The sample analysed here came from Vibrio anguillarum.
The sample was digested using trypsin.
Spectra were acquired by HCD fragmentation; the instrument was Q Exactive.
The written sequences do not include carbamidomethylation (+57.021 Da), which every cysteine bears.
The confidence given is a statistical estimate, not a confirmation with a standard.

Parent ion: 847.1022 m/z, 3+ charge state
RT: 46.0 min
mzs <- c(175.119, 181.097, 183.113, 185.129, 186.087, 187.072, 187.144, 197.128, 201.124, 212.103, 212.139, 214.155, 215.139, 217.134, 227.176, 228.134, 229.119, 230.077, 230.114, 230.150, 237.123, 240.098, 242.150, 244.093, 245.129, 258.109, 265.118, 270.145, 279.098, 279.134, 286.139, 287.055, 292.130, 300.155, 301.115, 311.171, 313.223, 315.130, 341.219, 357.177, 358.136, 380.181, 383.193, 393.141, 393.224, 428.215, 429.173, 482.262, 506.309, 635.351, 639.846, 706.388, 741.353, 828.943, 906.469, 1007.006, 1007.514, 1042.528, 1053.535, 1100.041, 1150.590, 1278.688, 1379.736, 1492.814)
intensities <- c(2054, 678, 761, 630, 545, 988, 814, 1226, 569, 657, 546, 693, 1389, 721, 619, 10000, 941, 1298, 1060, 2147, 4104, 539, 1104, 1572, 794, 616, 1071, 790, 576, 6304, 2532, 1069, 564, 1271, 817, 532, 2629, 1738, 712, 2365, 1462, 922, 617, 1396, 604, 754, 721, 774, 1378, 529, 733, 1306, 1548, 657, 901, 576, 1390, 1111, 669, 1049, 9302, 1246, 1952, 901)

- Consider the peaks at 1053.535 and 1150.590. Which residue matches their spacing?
  Difference 97.055, in line with proline (P) (residue mass 97.053).

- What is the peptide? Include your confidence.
  VAGLDAGANDYLTKPFAEAELFAR
ID confidence: secure, 99%

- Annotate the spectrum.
  175.119 y1 | 228.134 b3 | 242.150 internal AGL | 244.093 internal DAG | 286.139 internal GLD | 300.155 internal LDA | 301.115 internal AND | 313.223 a4 | 315.130 internal DAGA | 341.219 b4 | 357.177 internal AGLD | 358.136 internal GAND | 393.141 internal NDY | 393.224 y3 | 506.309 y4 | 635.351 y5 | 639.846 y11++ | 706.388 y6 | 906.469 y8 | 1007.006 y18++ | 1042.528 y19++ | 1053.535 y9 | 1100.041 y20++ | 1150.590 y10 | 1278.688 y11 | 1379.736 y12 | 1492.814 y13

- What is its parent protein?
  DNA-binding response regulator (EAY46_16980, A0ABR9Z8P3), residues 87 to 110; it is shared, with other genes numbering 1.

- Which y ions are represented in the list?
  y1, y3, y4, y5, y6, y8, y9, y10, y11, y12, y13, y18, y19 and y20.

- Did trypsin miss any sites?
  None present.